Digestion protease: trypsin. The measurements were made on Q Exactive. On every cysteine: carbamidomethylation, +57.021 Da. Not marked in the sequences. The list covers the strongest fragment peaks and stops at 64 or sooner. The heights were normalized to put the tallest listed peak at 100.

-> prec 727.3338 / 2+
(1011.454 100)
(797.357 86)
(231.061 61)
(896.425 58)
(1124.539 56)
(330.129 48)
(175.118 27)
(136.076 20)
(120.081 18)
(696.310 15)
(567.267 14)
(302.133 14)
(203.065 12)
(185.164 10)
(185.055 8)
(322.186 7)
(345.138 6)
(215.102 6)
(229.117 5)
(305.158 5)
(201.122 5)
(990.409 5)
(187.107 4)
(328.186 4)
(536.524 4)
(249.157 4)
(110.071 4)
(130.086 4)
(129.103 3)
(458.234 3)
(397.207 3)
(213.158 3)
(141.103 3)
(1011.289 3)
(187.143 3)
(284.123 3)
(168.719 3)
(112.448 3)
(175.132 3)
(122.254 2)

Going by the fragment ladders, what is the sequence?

The precursor ion (m/z 727.3338, charge 2+) has a neutral mass of 1452.653 Da.

y series, read from the C-terminus, starting from water plus a proton (19.018):
y1 175.118: +156.100 = R
y2 322.186: +147.068 = F
y4 567.267: +245.081 = a mass that would fit M + N
y5 696.310: +129.043 = E
y6 797.357: +101.047 = T
y7 896.425: +99.068 = V
y8 1011.454: +115.029 = D
y9 1124.539: +113.085 = L/I
Between the last y ion and the whole peptide (MH+): 329.12 = a stretch that the mass alone does not identify

From the N-terminus, the b series, with one proton (1.007) as its origin:
b2 231.061: +230.054 = possibly D + D
b3 330.129: +99.068 = V

Result: <gap 230.054>VLDVTE<gap 245.081>FR, incomplete where a mass is shown. Any L could be I.

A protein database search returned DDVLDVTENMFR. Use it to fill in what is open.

230.054: DD, 230.054 by calculation
245.081: NM, 245.083 by calculation
Whole peptide: calculated 1452.655 Da, measured 1452.653.

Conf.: very high, 99%
Fragment annotation: 175.118 y(1); 322.186 y(2); 567.267 y(4); 696.310 y(5); 797.357 y(6); 896.425 y(7); 1011.454 y(8); 1124.539 y(9); 231.061 b(2); 330.129 b(3); 305.158 y(2)-NH3; 203.065 a(2); 302.133 a(3); 185.164 VL-CO internal; 187.107 DV-CO internal; 201.122 VT internal; 213.158 VL internal; 215.102 DV internal; 229.117 LD internal; 328.186 DVL internal; 345.138 TEN internal; 120.081 imm F